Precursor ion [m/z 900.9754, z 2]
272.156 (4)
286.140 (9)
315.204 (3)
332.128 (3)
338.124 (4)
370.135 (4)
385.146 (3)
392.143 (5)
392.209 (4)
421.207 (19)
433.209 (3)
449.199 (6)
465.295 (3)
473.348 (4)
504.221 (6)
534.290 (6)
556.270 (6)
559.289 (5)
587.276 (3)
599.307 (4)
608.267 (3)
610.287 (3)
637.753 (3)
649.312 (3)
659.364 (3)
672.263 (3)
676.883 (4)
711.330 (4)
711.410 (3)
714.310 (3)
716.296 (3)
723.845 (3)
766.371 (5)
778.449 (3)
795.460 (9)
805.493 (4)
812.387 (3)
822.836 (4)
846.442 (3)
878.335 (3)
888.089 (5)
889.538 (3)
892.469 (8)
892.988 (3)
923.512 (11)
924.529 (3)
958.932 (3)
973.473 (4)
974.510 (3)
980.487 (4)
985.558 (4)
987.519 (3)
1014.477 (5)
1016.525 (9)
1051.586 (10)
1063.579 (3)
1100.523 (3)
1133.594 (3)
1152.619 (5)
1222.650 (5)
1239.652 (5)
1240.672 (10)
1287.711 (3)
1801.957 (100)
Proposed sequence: LDGYISTQGASLFSLTK
How sure: 90%
Runners-up: -
PTMs: none; Formula: C81H129N19O27; Intensity explained: 24%; Taxon: Mus musculus
Labelled peaks: {"a4": 421.207, "y9": 923.512, "y10": 1051.586, "b3": 286.140, "y7": 795.460, "precursor-NH3^2": 892.469, "b4": 449.199, "y11": 1152.619, "y12-NH3": 1222.650, "y12": 1239.652, "y13^2": 676.883, "y7-NH3": 778.449, "b6": 649.312}

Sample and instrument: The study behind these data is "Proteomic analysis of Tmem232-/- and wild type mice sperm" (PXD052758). The sample material stems from Mus musculus. Recorded for this sample: material: sperm from caudal epididymis; time: 8 weeks old; multiplexed genotypes: Tmem232 knockout and wild type. Protease for the digest: trypsin. For these measurements the instrument was timsTOF Pro. These are deconvoluted peaks, so an ion of higher charge, the precursor included, can appear at its 1+ m/z.